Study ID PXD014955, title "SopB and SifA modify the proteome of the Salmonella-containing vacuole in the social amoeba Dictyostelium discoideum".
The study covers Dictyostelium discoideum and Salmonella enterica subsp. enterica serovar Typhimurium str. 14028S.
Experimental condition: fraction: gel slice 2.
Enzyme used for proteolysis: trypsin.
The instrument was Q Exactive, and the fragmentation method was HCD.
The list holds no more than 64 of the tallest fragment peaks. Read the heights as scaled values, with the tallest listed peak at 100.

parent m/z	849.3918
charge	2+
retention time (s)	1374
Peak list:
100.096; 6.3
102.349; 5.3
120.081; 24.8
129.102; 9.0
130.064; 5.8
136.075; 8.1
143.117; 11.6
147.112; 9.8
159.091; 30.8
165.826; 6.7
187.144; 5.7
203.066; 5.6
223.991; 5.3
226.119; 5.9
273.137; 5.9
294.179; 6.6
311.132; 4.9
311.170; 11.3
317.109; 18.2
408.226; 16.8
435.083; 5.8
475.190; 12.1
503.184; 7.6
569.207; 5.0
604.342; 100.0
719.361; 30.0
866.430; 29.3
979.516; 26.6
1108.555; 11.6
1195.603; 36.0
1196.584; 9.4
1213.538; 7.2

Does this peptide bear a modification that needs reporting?
No, there is none to report.

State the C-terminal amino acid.
It is lysine (K).

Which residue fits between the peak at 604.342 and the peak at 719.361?
The interval measures 115.019 and matches aspartate (D), residue mass 115.027.

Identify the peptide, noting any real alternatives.
DSNWSELFDPVNFK
Conf.: secure, 99%

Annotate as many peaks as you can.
{"y(5)": 604.342, "y(10)": 1195.603, "imm(W)": 159.091, "y(6)": 719.361, "y(7)": 866.430, "y(8)": 979.516, "imm(F)": 120.081, "b(3)": 317.109, "y(3)": 408.226, "a(4)": 475.190, "y(9)": 1108.555, "int. PVN": 311.170, "y(1)": 147.112, "y(1)-H2O": 129.102, "b(4)": 503.184, "y(2)": 294.179, "b(2)": 203.066}